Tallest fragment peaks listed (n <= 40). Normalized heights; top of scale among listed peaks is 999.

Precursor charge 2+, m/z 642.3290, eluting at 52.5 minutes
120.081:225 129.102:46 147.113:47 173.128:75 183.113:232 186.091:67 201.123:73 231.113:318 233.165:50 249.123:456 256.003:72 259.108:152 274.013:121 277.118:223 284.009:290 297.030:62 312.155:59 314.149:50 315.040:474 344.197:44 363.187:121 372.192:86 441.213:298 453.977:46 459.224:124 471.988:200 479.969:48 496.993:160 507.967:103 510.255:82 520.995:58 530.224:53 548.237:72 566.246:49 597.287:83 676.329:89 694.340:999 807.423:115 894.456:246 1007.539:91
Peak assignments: 694.340 is y6, 249.123 is a2, 894.456 is y8, 183.113 is int LS-H2O, 120.081 is immonium F, 277.118 is b2, 259.108 is b2-H2O, 459.224 is b4-H2O, 363.187 is y3, 807.423 is y7, 1007.539 is y9, 676.329 is y6-H2O, 372.192 is b3-H2O, 597.287 is y5, 510.255 is y4, 173.128 is int LS-CO, 201.123 is int LS, 548.237 is int PSFSE, 147.113 is y1, 129.102 is y1-H2O
Candidate: EFLSLPSFSEK
ID confidence: confident
Also possible: nothing close
PTMs: none | Formula: C60H90N12O19 | Intensity explained: 58% | Bonds covered: 8 of 10 | Protein: Uroporphyrinogen-III synthase (Mgu, P10746) | Residues: 39-49 | Protein's organism: Homo sapiens | Observed mass: 1282.643 Da | Order taken from the database: E1-F2, S9-E10

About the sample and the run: Derived from Homo sapiens. Fragmentation: HCD.